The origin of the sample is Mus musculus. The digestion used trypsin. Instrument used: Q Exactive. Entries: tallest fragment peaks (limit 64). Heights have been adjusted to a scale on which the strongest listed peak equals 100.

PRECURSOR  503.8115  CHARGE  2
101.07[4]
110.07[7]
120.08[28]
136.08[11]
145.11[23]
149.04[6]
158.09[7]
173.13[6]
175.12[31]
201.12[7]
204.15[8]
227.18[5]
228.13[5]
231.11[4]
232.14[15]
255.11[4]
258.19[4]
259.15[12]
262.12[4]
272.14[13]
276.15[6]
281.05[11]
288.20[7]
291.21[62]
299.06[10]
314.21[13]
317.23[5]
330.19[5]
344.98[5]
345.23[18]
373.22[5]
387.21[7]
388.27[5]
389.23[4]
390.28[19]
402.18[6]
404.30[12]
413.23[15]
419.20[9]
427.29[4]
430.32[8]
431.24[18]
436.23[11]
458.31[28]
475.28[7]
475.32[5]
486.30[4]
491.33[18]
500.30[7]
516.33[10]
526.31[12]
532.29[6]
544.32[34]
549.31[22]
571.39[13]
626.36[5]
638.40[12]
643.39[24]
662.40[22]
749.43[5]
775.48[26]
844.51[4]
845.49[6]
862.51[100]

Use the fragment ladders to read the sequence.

The precursor at m/z 503.8115 with charge 2+ has a neutral mass of 1005.608 Da.

The y series goes from the C-terminus, and its starting value is water plus a proton (19.018):
y1 175.12: +156.10 = R
y3 436.23: +261.11 = a gap, perhaps F + N
y4 549.31: +113.08 = L/I
y5 662.40: +113.09 = L/I
y6 775.48: +113.08 = L/I
Mass difference, last y ion to MH+: 231.14 = S with the terminal +144.10

From the N-terminus, the b series, with one proton (1.007) as its origin:
b1 232.14: +231.13 = S with the terminal +144.10
b2 345.23: +113.09 = L/I
b3 458.31: +113.08 = L/I
b4 571.39: +113.08 = L/I
From the end of the b ladder to the whole peptide (MH+, less water): 417.22 = a gap, not read here

Reading, N- to C-terminus: [iTRAQ4plex]-SLLL[gap 261.11]R (unresolved stretches are given as masses). I and L are not distinguished.

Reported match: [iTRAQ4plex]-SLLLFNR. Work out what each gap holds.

261.11 = FN (calculated 261.111)
The peptide's calculated mass is 1005.609 Da.

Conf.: 98%
Peaks accounted for: {"imm(F)": 120.08, "whole tag": 145.11, "y1-NH3": 158.09, "y1": 175.12, "a1": 204.15, "b1": 232.14, "y2-NH3": 272.14, "a2": 317.23, "b2": 345.23, "y3-NH3": 419.20, "a3": 430.32, "y3": 436.23, "b3": 458.31, "y4-NH3": 532.29, "y4": 549.31, "b4": 571.39, "y5": 662.40, "y6": 775.48}